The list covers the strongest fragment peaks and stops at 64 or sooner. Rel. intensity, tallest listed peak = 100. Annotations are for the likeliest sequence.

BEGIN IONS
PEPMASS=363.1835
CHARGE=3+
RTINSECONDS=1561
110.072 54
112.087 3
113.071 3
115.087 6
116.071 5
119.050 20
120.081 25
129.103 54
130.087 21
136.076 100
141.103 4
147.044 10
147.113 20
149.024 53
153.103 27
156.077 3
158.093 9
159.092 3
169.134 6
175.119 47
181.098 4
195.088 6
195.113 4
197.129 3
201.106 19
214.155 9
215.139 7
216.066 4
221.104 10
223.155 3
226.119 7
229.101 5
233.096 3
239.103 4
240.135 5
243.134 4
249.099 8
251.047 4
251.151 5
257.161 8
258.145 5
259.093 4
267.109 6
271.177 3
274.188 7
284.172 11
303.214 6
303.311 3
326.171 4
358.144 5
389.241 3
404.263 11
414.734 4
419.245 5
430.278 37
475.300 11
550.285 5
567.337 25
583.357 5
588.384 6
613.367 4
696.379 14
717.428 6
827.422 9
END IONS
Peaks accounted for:
175.119	y1
274.188	y2
430.278	y4
567.337	y5
284.172	y5²⁺
696.379	y6
827.422	y7
358.144	b6²⁺
158.093	y1-NH3
257.161	y2-NH3
195.088	internal-HG
201.106	internal-PM-CO
229.101	internal-PM
249.099	internal-EH-H2O
267.109	internal-EH
110.072	immonium H
112.087	immonium R-NH3
136.076	immonium Y
Candidate peptides:
1. YPMEHGVVR: very strong, 99%
Molecular formula: C48H74N14O13S | Mass error: +0.6 ppm | Explained intensity: 47% | Backbone bonds with an ion: 7 of 8 | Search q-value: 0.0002 | From protein: Beta-centractin (Actr1b, Q8R5C5) | Taxon: Mus musculus | Neutral mass: 1086.529 Da | Residues the ladder does not order: Y1-P2

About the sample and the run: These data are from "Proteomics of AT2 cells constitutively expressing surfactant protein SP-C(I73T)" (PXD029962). Organism(s): Mus musculus. Digest: trypsin. MS2 spectra: HCD, acquired on Q Exactive HF.